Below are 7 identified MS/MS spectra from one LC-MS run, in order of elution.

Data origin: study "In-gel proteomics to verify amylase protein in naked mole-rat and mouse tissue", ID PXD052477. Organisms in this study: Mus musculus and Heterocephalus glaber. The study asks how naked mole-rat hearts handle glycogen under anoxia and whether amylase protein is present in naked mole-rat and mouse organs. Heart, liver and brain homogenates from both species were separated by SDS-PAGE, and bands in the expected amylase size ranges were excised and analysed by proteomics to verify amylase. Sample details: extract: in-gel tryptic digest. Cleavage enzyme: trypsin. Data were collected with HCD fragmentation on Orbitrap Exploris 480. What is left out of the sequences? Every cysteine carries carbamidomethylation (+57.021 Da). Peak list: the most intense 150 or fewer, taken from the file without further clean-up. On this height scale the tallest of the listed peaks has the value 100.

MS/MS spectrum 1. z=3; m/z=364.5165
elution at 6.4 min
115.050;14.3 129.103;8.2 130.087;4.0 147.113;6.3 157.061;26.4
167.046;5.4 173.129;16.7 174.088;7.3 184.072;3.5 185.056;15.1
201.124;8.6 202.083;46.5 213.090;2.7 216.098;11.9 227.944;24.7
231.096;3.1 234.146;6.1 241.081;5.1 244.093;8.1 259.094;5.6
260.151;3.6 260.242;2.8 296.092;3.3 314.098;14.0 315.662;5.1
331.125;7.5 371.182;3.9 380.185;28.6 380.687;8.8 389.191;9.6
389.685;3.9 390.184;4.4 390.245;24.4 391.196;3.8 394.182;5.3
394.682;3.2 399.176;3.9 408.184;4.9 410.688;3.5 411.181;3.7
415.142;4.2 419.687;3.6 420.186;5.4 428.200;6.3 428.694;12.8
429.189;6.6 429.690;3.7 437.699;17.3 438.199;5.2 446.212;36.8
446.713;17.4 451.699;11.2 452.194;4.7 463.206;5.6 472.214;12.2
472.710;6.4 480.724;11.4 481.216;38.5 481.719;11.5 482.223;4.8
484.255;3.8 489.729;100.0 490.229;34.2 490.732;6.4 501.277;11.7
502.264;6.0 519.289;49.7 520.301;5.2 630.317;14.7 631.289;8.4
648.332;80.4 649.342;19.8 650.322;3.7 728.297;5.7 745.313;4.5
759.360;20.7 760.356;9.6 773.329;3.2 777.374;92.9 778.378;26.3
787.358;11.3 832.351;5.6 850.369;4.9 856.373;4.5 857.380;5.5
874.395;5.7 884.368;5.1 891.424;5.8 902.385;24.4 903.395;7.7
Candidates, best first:
#1 ISNEEERSK 99%
Calculated mass: 1090.5255 Da
Labelled peaks:
129.103  y1-H2O
130.087  y1-NH3
147.113  y1
173.129  a2
174.088  internal-SN-CO
184.072  internal-SN-H2O
201.124  b2
202.083  internal-SN
216.098  internal-NE-CO
231.096  internal-EE-CO
234.146  y2
241.081  internal-EE-H2O
244.093  internal-NE
259.094  internal-EE
260.151  y4^2
315.662  y5-H2O^2
331.125  internal-SNE
380.185  y6-H2O^2
380.687  y6-H2O^2 isotope
389.191  y6^2
390.245  y3
437.699  y7-NH3^2
438.199  y7-NH3^2 isotope
446.212  y7^2
446.713  y7^2 isotope
480.724  y8-H2O^2
481.216  y8-NH3^2
481.719  y8-NH3^2 isotope
482.223  y8-NH3^2 2nd isotope
489.729  y8^2
490.229  y8^2 isotope
490.732  y8^2 2nd isotope
501.277  y4-H2O
502.264  y4-NH3
519.289  y4
630.317  y5-H2O
648.332  y5
759.360  y6-H2O
777.374  y6
778.378  y6 isotope
874.395  y7-NH3
891.424  y7

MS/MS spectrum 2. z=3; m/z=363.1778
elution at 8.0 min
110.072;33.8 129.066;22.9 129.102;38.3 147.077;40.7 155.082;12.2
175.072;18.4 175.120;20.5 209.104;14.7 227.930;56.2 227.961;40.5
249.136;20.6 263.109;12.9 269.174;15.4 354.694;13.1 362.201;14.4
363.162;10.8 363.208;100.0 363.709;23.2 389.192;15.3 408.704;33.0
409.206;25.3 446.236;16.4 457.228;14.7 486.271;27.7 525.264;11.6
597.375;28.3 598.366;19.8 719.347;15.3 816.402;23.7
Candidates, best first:
#1 SSPPGHYSQK 90%
Calculated mass: 1086.5094 Da
Labelled peaks:
110.072  imm H
129.102  y1-H2O
147.077  a2
175.072  b2
389.192  internal-PPGH
408.704  y7^2
409.206  y7^2 isotope
457.228  y8^2
525.264  y4
719.347  y6
816.402  y7

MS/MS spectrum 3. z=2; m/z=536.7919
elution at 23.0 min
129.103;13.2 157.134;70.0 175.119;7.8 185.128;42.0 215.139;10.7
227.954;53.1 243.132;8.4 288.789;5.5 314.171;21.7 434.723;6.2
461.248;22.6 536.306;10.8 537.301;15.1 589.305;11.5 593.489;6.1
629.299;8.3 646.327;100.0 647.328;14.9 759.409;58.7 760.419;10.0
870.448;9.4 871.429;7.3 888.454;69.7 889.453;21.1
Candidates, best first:
#1 AIELGQGQTR 99%
Calculated mass: 1071.5673 Da
Labelled peaks:
157.134  a2
175.119  y1
185.128  b2
215.139  internal-IE-CO
243.132  internal-IE
314.171  b3
461.248  y4
589.305  y5
629.299  y6-NH3
646.327  y6
647.328  y6 isotope
759.409  y7
760.419  y7 isotope
870.448  y8-H2O
871.429  y8-NH3
888.454  y8
889.453  y8 isotope

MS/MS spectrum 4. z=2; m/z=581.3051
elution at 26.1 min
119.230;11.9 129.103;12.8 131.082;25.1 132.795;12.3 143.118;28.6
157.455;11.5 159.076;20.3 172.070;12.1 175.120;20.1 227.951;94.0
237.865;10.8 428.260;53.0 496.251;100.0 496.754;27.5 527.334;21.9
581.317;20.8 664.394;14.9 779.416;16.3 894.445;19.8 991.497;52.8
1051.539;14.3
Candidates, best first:
#1 GLPDDHVGPVR 99%
Calculated mass: 1160.5938 Da
Labelled peaks:
143.118  a2
175.120  y1
428.260  y4
496.251  y9^2
496.754  y9^2 isotope
527.334  y5
664.394  y6
779.416  y7
894.445  y8
991.497  y9

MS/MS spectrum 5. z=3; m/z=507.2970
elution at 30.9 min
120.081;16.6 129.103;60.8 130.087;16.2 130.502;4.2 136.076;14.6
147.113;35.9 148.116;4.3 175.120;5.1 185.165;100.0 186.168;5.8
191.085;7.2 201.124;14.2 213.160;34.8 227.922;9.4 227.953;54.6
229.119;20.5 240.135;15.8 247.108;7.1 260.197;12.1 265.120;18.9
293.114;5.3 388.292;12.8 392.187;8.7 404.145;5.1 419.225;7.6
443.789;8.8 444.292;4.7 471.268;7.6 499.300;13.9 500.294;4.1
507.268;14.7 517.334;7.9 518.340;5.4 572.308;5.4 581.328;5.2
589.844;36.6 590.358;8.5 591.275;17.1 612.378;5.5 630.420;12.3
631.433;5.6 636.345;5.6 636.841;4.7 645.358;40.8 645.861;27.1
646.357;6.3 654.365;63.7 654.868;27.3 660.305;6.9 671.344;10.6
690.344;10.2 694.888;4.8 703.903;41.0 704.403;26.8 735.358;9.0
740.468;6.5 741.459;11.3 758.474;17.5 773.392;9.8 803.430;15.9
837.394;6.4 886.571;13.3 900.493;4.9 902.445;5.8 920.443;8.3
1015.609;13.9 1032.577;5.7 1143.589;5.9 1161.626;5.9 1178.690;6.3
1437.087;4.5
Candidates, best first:
#1 IVEYEKQLEKIK 99%
Calculated mass: 1518.8657 Da
Labelled peaks:
129.103  y1-H2O
130.087  y1-NH3
136.076  imm Y
147.113  y1
148.116  y1 isotope
185.165  a2
186.168  a2 isotope
201.124  internal-VE-CO
213.160  b2
229.119  internal-VE
260.197  y2
265.120  internal-EY-CO
293.114  internal-EY
388.292  y3
443.789  y7^2
444.292  y7^2 isotope
499.300  y8-H2O^2
517.334  y4
518.340  y4 isotope
581.328  y9-NH3^2
589.844  y9^2
630.420  y5
645.358  y10-H2O^2
645.861  y10-H2O^2 isotope
646.357  y10-H2O^2 2nd isotope
654.365  y10^2
654.868  y10^2 isotope
694.888  y11-H2O^2
703.903  y11^2
704.403  y11^2 isotope
740.468  y6-H2O
741.459  y6-NH3
758.474  y6
886.571  y7
1015.609  y8
1178.690  y9

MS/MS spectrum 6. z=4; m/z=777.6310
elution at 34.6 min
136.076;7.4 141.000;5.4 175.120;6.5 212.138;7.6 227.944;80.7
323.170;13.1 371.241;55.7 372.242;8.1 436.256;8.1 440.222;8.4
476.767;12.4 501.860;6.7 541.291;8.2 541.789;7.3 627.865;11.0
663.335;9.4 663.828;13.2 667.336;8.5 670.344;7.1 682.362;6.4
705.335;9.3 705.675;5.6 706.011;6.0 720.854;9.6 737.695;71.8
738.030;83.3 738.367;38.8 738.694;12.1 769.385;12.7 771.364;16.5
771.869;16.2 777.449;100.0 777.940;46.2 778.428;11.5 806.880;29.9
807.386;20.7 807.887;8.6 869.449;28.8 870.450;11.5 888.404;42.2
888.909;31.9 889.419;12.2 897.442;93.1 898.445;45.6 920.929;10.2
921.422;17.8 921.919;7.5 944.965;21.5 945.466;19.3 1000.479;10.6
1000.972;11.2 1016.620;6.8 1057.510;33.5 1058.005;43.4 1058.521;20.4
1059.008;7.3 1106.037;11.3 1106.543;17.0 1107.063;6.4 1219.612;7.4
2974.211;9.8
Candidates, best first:
#1 IRGPEESQPPQLYATDEDEAPAARDPVR 90%
Calculated mass: 3106.4956 Da
Labelled peaks:
136.076  imm Y
175.120  y1
323.170  internal-QPP
371.241  y3
372.242  y3 isotope
436.256  internal-PPQL
440.222  b8-H2O^2
476.767  y9^2
541.291  y10^2
541.789  y10^2 isotope
663.335  y12^2
682.362  b6
705.335  y19^3
705.675  y19^3 isotope
706.011  y19^3 2nd isotope
720.854  y13^2
737.695  y20^3
738.030  y20^3 isotope
738.367  y20^3 2nd isotope
769.385  b7
771.364  y14^2
771.869  y14^2 isotope
806.880  y15^2
807.386  y15^2 isotope
807.887  y15^2 2nd isotope
869.449  a8
870.450  a8 isotope
888.404  y16^2
888.909  y16^2 isotope
897.442  b8
898.445  b8 isotope
944.965  y17^2
945.466  y17^2 isotope
1000.479  y18-NH3^2
1000.972  y18-NH3^2 isotope
1057.510  y19^2
1058.005  y19^2 isotope
1106.037  y20^2
1106.543  y20^2 isotope
1219.612  b11

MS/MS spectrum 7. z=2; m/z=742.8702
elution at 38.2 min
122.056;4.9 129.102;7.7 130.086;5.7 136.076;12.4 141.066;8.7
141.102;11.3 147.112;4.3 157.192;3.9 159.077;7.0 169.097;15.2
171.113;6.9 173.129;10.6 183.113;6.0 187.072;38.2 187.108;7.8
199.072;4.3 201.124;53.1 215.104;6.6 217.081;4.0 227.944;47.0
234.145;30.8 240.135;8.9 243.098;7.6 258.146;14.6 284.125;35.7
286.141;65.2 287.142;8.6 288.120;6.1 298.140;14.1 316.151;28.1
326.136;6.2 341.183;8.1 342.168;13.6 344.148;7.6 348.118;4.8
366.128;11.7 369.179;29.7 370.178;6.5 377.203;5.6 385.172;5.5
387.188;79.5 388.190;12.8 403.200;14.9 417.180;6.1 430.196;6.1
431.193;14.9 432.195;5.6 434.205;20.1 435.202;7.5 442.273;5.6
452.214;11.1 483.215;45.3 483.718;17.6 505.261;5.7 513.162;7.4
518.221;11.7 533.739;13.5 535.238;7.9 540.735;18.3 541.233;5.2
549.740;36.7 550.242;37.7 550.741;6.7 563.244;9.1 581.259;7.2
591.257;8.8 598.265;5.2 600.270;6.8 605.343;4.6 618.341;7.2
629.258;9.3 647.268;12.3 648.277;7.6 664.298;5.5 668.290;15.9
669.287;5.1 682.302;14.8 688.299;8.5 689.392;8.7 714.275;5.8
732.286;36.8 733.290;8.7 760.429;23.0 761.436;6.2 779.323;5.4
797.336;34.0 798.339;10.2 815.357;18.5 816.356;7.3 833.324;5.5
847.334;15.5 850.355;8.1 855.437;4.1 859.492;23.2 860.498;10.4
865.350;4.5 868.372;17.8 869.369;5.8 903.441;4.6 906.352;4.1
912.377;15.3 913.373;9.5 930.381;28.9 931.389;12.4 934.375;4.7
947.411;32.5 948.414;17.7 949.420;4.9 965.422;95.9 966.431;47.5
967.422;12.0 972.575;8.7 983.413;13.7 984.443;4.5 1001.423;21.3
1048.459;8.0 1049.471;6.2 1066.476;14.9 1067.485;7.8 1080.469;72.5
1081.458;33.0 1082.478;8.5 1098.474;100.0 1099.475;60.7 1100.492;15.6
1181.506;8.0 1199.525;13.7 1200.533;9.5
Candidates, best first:
#1 YSDM(+15.99)IVAAIQTEK 90%
Calculated mass: 1483.7228 Da
Labelled peaks:
129.102  y1-H2O
130.086  y1-NH3
136.076  imm Y
147.112  y1
258.146  y2-H2O
348.118  b3-H2O
366.128  b3
377.203  y3
505.261  y4
513.162  b4
618.341  y5
689.392  y6
760.429  y7
761.436  y7 isotope
859.492  y8
860.498  y8 isotope
972.575  y9